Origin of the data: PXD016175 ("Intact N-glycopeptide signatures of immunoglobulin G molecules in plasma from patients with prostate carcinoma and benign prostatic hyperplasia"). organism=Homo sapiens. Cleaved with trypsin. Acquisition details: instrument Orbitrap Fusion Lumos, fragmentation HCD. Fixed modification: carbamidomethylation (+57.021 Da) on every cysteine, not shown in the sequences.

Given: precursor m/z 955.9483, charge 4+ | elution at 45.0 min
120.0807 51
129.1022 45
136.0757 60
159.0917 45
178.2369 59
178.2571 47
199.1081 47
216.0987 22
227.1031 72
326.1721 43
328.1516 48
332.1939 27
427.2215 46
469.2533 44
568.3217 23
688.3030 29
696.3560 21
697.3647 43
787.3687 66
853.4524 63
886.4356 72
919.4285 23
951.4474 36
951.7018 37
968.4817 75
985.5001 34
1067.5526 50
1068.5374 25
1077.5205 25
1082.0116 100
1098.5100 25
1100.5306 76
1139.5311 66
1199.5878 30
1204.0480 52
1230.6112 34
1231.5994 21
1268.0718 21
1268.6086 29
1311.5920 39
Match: TPEVTCVVVDVSQEDPEVQFNW[+31.9898]YVDGVEVHNAK
Confidence in the match: strong, 85%
Molecular formula: C167H250N42O59S; Mass error: +1.8 ppm; Share of listed intensity explained: 87%; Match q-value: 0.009; From protein: Immunoglobulin heavy constant gamma 4 (IGHG4, P01861); Neutral mass: 3819.764 Da
Assigned peaks: 332.1939 -> y3, 469.2533 -> y4, 568.3217 -> y5, 697.3647 -> y6, 853.4524 -> y8, 968.4817 -> y9, 1067.5526 -> y10, 1230.6112 -> y11, 919.4285 -> y15++, 1082.0116 -> y18++, 1139.5311 -> y19++, 1204.0480 -> y20++, 1268.0718 -> y21++, 1311.5920 -> y22++, 1098.5100 -> y28+++, 199.1081 -> b2, 328.1516 -> b3, 427.2215 -> b4, 688.3030 -> b6, 787.3687 -> b7, 886.4356 -> b8, 985.5001 -> b9, 1100.5306 -> b10, 1199.5878 -> b11, 129.1022 -> y1-H2O, 951.4474 -> precursor-H2O++++, 951.7018 -> precursor-NH3++++, 216.0987 -> int(SQ), 227.1031 -> int(PE), 326.1721 -> int(PEV), 120.0807 -> imm. F, 136.0757 -> imm. Y, 159.0917 -> imm. W